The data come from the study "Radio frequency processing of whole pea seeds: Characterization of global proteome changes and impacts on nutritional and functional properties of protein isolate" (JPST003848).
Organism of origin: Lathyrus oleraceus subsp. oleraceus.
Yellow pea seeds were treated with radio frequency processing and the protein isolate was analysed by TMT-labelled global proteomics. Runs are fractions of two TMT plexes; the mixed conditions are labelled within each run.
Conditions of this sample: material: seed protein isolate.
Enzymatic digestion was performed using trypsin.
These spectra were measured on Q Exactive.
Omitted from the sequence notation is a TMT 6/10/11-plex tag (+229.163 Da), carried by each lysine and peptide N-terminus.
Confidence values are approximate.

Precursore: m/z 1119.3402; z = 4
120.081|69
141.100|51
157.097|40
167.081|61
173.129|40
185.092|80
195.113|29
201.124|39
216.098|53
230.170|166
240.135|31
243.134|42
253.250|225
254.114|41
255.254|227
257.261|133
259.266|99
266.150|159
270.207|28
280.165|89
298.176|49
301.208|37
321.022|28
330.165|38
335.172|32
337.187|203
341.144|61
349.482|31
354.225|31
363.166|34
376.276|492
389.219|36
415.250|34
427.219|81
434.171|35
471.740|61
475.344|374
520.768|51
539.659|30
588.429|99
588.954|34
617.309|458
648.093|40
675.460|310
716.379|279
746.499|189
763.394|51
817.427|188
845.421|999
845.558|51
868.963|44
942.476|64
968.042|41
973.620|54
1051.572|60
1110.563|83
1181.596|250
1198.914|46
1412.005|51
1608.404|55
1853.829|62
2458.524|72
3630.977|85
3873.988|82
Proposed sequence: ANSDVEPPAAPSIEPSSSVLENEESISQFFIQVASLVK
Probability: 90%
Mods: only the fixed ones; Theoretical neutral mass: 4473.3209 Da; Backbone bonds with an ion: 15 of 37; From protein: Biotin carboxyl carrier protein of acetyl-CoA carboxylase (KIW84_033407, A0A9D5AZX0); Organism: Pisum sativum; Residues whose order the peaks leave open: S3-D4, P8-A9, P11-I31
Explained peaks:
y_1 376.28
y_2 475.34
y_3 588.43
y_4 675.46
y_5 746.50
y_6 845.56
y_7 973.62
b_1 301.21
b_2 415.25
b_4 617.31
b_5 716.38
b_6 845.42
b_7 942.48
b_9 1110.56
b_10 1181.60
a_6 817.43
internal-PS-28 157.10
internal-PS-18 167.08
internal-SI-28 173.13
internal-PS 185.09
internal-PP 195.11
internal-SI 201.12
internal-SQ 216.10
internal-PAA 240.14
internal-IE 243.13
internal-PPA 266.15
internal-PSI-18 280.17
internal-PSI 298.18
internal-SIE 330.17
internal-PPAA 337.19
internal-SQF 363.17
internal-FIQ 389.22
internal-PSIE 427.22
immonium F 120.08
whole tag 230.17